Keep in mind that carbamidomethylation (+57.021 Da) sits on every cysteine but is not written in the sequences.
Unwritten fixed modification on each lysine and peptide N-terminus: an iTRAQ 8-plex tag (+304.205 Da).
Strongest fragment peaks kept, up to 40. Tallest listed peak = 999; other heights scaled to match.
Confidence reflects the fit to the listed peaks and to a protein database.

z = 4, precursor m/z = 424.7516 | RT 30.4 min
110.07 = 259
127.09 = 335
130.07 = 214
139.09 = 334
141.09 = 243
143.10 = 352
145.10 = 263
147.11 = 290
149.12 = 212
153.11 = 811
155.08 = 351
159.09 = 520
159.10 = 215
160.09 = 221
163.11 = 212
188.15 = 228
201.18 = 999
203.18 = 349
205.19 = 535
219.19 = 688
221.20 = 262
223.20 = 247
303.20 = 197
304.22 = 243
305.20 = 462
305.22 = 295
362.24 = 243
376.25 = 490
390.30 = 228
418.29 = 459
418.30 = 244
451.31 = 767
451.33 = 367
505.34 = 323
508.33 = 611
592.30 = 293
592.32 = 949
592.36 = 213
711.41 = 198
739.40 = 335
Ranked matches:
1) ATDFVVPGPGK | secure
PTMs: only the fixed ones; Monoisotopic mass: 1694.9817 Da; Error: -2.6 ppm; Bonds covered: 5 of 10; Protein: Isocitrate dehydrogenase [NADP] (IDH1, A0ABI7YFB6); Protein's organism: Felis catus; Residues the ladder does not order: T2-D3, V5-G8, G10-K11
Assigned peaks:
b3 592.32
y2 508.33
b1 376.25
b4 739.40
y3++ 303.20

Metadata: Sampled organism(s): Felis catus. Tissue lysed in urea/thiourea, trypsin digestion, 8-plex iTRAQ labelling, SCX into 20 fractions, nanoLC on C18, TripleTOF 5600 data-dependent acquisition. The sample: time: 7 days post-infection. Cleavage enzyme: trypsin. Mass spectrometer: TripleTOF 5600.